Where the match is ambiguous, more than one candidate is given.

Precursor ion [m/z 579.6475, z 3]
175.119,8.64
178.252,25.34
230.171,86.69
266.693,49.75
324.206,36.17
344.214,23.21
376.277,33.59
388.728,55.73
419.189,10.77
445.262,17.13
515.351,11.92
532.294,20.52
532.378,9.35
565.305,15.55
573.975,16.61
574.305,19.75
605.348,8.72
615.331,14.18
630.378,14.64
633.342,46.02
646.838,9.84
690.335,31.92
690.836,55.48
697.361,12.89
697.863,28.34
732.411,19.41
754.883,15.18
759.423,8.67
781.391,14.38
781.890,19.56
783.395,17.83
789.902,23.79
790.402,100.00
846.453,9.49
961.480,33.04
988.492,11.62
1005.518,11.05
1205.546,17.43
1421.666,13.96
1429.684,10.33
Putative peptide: (tmt)-NTSTVNDEDRK(tmt), probability 99%
Modifications: a TMT 6/10/11-plex tag on the N-terminus and a TMT 6/10/11-plex tag on K11; Molecular formula: C65[13C]8H123N19[15N]2O27; Monoisotopic mass: 1735.9106 Da; Error: +5.8 ppm; Share of listed intensity explained: 60%; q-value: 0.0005; From protein: Flagellar hook-associated protein 3 (Dhaf_4194, B8FTV9); Residues: 99-109; Organism: Desulfitobacterium hafniense; Neutral mass: 1735.921 Da
Labelled peaks:
175.119,8.64 = unknown
178.252,25.34 = unknown
230.171,86.69 = cleaved tag
266.693,49.75 = y2++
324.206,36.17 = y3++
344.214,23.21 = b1
376.277,33.59 = y1
388.728,55.73 = y4++
419.189,10.77 = unknown
445.262,17.13 = b2
515.351,11.92 = y2-NH3
532.294,20.52 = b3
532.378,9.35 = y2
565.305,15.55 = unknown
573.975,16.61 = prec-NH3+++
574.305,19.75 = prec-NH3+++ isotope
605.348,8.72 = a4
615.331,14.18 = b4-H2O
630.378,14.64 = y3-NH3
633.342,46.02 = b4
646.838,9.84 = y9++
690.335,31.92 = unknown
690.836,55.48 = unknown
697.361,12.89 = y10++
697.863,28.34 = unknown
732.411,19.41 = b5
754.883,15.18 = unknown
759.423,8.67 = y4-NH3
781.391,14.38 = unknown
781.890,19.56 = unknown
783.395,17.83 = unknown
789.902,23.79 = unknown
790.402,100.00 = unknown
846.453,9.49 = b6
961.480,33.04 = b7
988.492,11.62 = y6-NH3
1005.518,11.05 = y6
1205.546,17.43 = b9
1421.666,13.96 = unknown
1429.684,10.33 = unknown

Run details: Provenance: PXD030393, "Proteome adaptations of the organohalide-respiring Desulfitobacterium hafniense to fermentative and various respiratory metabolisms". Material from Desulfitobacterium hafniense DCB-2 was analysed. The enzyme used for digestion was trypsin. Spectra from Orbitrap Fusion Lumos, fragmentation method HCD.